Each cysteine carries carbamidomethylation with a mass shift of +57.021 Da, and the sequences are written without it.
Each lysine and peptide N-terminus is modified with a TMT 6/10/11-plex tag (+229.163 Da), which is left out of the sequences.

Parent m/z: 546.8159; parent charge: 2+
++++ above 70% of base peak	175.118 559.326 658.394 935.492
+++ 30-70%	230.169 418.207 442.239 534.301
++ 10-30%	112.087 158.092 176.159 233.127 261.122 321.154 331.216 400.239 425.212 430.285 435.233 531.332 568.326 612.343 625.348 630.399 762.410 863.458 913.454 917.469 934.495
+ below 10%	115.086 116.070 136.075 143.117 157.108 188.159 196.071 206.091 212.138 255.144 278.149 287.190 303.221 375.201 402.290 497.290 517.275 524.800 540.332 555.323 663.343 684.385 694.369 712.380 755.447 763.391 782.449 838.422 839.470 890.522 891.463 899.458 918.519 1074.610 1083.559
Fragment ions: 112.087 = R-17 immonium, 136.075 = Y immonium, 157.108 = y1-18, 158.092 = y1-17, 175.118 = y1, 230.169 = whole tag, 233.127 = int(PY-28), 261.122 = int(PY), 303.221 = a1, 321.154 = y2-17, 331.216 = b1, 402.290 = a2, 418.207 = y3-17, 430.285 = b2, 435.233 = y3, 517.275 = y4-17, 531.332 = a3, 534.301 = y4, 559.326 = b3, 630.399 = a4, 658.394 = b4, 663.343 = y5, 755.447 = b5, 762.410 = y6
Peptide: TVEVPYR (0.99)
PTMs: only the fixed ones
Monoisotopic mass: 1091.6178 Da
Mass error: -0.5 ppm
Matched intensity: 57%
Bonds covered: 6 of 6
Neutral mass: 1091.617 Da
Stretches of unproven order: none

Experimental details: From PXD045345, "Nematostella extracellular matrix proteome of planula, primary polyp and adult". The biological material was derived from Nematostella vectensis. Conditions of this sample: material: decellularized mesoglea (extracellular matrix). The protein sample was treated with trypsin for digestion. MS/MS acquired on Q Exactive.